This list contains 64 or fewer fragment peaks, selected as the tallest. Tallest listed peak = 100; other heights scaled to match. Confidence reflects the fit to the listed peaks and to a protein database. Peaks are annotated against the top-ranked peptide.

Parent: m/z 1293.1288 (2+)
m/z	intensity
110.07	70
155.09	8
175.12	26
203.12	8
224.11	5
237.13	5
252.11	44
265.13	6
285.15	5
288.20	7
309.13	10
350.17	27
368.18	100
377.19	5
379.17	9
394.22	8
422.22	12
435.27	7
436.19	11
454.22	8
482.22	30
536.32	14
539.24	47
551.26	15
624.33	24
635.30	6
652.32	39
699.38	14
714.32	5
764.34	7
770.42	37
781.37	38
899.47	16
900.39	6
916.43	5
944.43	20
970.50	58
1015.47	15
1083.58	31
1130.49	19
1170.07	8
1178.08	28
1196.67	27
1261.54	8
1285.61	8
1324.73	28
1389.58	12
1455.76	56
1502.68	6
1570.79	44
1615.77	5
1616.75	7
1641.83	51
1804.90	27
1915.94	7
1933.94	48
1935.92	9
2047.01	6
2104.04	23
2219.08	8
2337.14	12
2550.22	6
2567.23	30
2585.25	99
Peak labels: 175.12 [y1 +R] | 288.20 [y2 +L] | 435.27 [y3 +F] | 536.32 [y4 +T] | 699.38 [y5 +Y] | 770.42 [y6 +A] | 899.47 [y7 +E] | 970.50 [y8 +A] | 1083.58 [y9 +I] | 1196.67 [y10 +L] | 1324.73 [y11 +Q] | 1455.76 [y12 +M] | 1570.79 [y13 +D] | 1641.83 [y14 +A] | 1804.90 [y15 +Y] | 1933.94 [y16 +E] | 2047.01 [y17 +I] | 2104.04 [y18 +G] | 1178.08 [y20^2 +HN] | 368.18 [b3 +MVH] | 482.22 [b4 +N] | 539.24 [b5 +G] | 652.32 [b6 +I] | 781.37 [b7 +E] | 944.43 [b8 +Y] | 1015.47 [b9 +A] | 1130.49 [b10 +D] | 1261.54 [b11 +M] | 1389.58 [b12 +Q] | 1502.68 [b13 +L] | 1615.77 [b14 +I] | 1915.94 [y16-H2O] | 2337.14 [y20-H2O] | 350.17 [b3-H2O] | 635.30 [b6-NH3] | 764.34 [b7-NH3] | 203.12 [a2] | 454.22 [a4] | 624.33 [a6] | 916.43 [a8] | 2585.25 [precursor] | 224.11 [int. HN-CO] | 237.13 [int. VH] | 252.11 [int. HN] | 285.15 [int. NGI] | 309.13 [int. HNG] | 422.22 [int. HNGI] | 110.07 [imm. H]
Peptide call: MVHNGIEYADMQLIAEAYTFLR 0.99
Formula: C116H177N29O34S2; Calculated monoisotopic mass: 2584.2454 Da; Explained intensity: 89%; Backbone bonds with an ion: 20 of 21; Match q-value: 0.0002; Protein: 6-phosphogluconate dehydrogenase, NAD(+)-dependent, decarboxylating (gntZ, P12013); Order not shown by the fragments: M1-V2

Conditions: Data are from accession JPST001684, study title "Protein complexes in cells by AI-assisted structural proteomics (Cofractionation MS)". The biological source of the sample is Bacillus subtilis subsp. subtilis str. 168. Conditions of this sample: strain: 168. The proteins underwent trypsin digestion. Measurements were performed with Q Exactive as the instrument.